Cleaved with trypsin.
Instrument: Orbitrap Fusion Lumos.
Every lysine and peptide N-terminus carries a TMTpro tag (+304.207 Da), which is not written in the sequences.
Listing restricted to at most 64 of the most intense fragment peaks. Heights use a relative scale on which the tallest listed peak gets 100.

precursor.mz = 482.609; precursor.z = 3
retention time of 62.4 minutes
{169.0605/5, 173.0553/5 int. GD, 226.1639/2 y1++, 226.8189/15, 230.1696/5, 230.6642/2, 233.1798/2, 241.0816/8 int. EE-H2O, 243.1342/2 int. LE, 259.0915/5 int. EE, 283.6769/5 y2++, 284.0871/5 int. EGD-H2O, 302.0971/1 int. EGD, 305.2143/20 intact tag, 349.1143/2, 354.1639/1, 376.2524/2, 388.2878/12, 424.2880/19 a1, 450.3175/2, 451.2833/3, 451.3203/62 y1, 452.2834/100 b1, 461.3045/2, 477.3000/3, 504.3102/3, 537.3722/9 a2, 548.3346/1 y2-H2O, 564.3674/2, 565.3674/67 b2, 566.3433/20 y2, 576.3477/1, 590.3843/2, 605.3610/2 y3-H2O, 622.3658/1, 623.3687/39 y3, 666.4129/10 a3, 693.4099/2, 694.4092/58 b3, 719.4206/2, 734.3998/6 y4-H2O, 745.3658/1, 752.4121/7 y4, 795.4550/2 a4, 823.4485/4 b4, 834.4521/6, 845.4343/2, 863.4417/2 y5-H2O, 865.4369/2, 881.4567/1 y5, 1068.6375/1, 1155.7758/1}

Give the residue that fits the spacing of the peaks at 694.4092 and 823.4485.
Observed 129.0393, residue mass 129.0426, matched to glutamate (E).

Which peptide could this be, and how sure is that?
FLEEGDK [confident, 99%]

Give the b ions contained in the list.
b1, b2, b3 and b4.

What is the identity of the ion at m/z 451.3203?
m/z 451.3203 = y1; the last residue (K), charge 1+.

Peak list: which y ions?
y1, y2, y3, y4 and y5.

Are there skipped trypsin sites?
None present.